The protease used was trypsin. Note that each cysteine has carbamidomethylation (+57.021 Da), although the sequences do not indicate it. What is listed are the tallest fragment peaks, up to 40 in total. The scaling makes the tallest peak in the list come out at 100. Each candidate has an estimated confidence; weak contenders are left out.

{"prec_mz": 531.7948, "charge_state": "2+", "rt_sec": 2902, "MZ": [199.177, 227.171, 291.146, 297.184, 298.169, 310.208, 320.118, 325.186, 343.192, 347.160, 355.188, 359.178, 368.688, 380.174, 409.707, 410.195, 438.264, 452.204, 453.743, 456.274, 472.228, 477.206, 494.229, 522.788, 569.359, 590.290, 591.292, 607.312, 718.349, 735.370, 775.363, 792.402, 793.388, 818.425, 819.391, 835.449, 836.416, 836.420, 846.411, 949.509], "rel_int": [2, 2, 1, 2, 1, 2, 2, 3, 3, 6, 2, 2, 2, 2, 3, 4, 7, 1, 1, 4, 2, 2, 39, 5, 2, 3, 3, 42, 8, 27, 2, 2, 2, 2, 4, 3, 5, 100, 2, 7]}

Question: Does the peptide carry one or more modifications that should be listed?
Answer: No modification to report.

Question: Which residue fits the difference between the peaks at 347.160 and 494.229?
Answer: Here the gap is 147.069, a match for phenylalanine (F) with its residue mass of 147.068.

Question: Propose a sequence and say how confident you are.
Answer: LITQLFGDR - 99%

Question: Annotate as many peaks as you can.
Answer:
a_2 199.177
b_2 227.171
b_3-H2O 310.208
int FGD 320.118
int ITQ 343.192
y_3 347.160
y_6-H2O++ 359.178
y_7-H2O++ 409.707
y_7-NH3++ 410.195
b_4-H2O 438.264
b_4 456.274
y_4-NH3 477.206
y_4 494.229
precursor-H2O++ 522.788
b_5 569.359
y_5-NH3 590.290
y_5 607.312
y_6-NH3 718.349
y_6 735.370
y_7-NH3 819.391
y_7 836.420
y_8 949.509

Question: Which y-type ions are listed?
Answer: y3, y4, y5, y6, y7 and y8.